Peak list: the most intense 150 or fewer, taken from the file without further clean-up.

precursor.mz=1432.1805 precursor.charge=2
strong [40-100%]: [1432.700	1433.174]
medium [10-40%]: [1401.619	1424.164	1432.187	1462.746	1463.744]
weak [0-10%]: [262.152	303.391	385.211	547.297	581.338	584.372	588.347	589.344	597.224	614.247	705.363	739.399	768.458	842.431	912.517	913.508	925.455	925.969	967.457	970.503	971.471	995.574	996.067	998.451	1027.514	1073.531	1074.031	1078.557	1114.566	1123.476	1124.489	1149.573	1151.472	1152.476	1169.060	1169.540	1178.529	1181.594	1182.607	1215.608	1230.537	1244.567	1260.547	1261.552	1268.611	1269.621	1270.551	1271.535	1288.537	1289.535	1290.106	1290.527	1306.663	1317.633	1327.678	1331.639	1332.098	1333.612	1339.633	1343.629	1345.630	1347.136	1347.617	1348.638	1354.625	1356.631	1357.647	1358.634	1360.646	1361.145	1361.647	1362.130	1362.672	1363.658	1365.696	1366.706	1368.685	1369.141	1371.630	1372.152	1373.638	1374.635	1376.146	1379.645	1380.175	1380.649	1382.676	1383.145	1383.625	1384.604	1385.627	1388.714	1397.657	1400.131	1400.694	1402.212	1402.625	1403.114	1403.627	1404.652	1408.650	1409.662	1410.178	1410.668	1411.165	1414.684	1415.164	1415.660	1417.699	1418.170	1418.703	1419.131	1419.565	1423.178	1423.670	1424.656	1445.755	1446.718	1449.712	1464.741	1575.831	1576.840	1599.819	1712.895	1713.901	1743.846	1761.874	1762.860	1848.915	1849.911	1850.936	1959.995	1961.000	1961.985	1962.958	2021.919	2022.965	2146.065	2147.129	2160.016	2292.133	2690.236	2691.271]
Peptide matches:
* SNSFNSTFEHHLPPSPLEHGTPFQR	high
Mods: none
Molecular formula: C128H183N37O39
Theoretical neutral mass: 2862.3474 Da
Precursor error: -0.3 ppm
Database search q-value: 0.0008
Taxon: Homo sapiens
Observed mass: 2862.346 Da
Assigned peaks:
p²⁺ 1432.19
y13 1462.75
y13+i 1463.74
b12 1401.62
p-NH3²⁺+i 1424.16
p-NH3²⁺ 1423.67
b12+i 1402.63
b11 1288.54
p-NH3²⁺+2i 1424.66
b11+i 1289.54
y13+2i 1464.74
y14 1575.83
p-H2O²⁺ 1423.18
y14+i 1576.84
b10 1151.47
a11 1260.55
b12-H2O 1383.63
y24-NH3²⁺ 1380.18
y15+i 1713.90
y15 1712.90
b12+2i 1403.63
y7 842.43
b12-NH3 1384.60
y12 1365.70
y12+i 1366.71
a10 1123.48
y10 1181.59
y4 547.30
b10+i 1152.48
a11+i 1261.55
y6 705.36
y23²⁺ 1331.64
y12-NH3 1348.64
y10+i 1182.61
y24-H2O²⁺ 1379.65
a10+i 1124.49
b18 2021.92
y8 971.47

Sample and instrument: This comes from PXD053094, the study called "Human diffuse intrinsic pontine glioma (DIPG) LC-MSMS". Sample: Homo sapiens. The sample: material: anti-Flag immunoprecipitate from whole-cell lysate; extract: Flag affinity pull-down, SDS-PAGE gel bands. The digesting enzyme was trypsin. The instrument in this experiment was Q Exactive HF; ions were fragmented by HCD.